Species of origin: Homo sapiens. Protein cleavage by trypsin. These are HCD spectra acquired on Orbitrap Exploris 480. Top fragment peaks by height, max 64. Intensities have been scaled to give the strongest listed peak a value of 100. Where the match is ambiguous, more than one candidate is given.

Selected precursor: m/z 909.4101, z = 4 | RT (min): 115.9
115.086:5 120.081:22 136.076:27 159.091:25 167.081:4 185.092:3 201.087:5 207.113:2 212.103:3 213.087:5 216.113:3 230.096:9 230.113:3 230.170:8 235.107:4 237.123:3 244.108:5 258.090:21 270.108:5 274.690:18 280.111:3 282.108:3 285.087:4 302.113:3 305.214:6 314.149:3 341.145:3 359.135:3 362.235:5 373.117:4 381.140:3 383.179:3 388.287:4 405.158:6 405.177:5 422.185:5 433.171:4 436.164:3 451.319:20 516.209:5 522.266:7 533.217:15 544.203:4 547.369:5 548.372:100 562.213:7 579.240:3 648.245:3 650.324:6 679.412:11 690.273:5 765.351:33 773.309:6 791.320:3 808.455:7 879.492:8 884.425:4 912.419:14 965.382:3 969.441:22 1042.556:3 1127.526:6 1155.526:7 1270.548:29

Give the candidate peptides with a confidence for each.
[TMTpro]-GC[Carbamidomethyl]QDFGWDPC[Carbamidomethyl]FQPDGYEQTYAEMPK[TMTpro]
Match probability: 99%

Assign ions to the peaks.
y(1) 451.319
y(2) 548.372
y(2)++ 274.690
y(3) 679.412
y(4) 808.455
y(5) 879.492
y(6) 1042.556
b(1) 362.235
b(2) 522.266
b(3) 650.324
b(4) 765.351
b(5) 912.419
b(6) 969.441
b(7) 1155.526
b(8) 1270.548
a(5) 884.425
a(7) 1127.526
int. DP-CO 185.092
int. AE 201.087
int. YA-CO 207.113
int. QT-H2O 212.103
int. DP 213.087
int. GW-CO 216.113
int. PC[Carbamidomethyl]-CO 230.096
int. QT 230.113
int. YA 235.107
int. GW 244.108
int. PC[Carbamidomethyl] 258.090
int. PDG 270.108
int. WD 302.113
int. QPD 341.145
int. GWD 359.135
int. DPC[Carbamidomethyl] 373.117
int. PC[Carbamidomethyl]F 405.158
int. PDGY 433.171
int. C[Carbamidomethyl]FQ 436.164
int. PC[Carbamidomethyl]FQ 533.217
int. PDGYE 562.213
int. PDGYEQ 690.273
immonium F 120.081
immonium Y 136.076
immonium W 159.091
tag ion 305.214

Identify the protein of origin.
Inosine triphosphate pyrophosphatase (ITPA, Q9BY32), residues 145 to 169.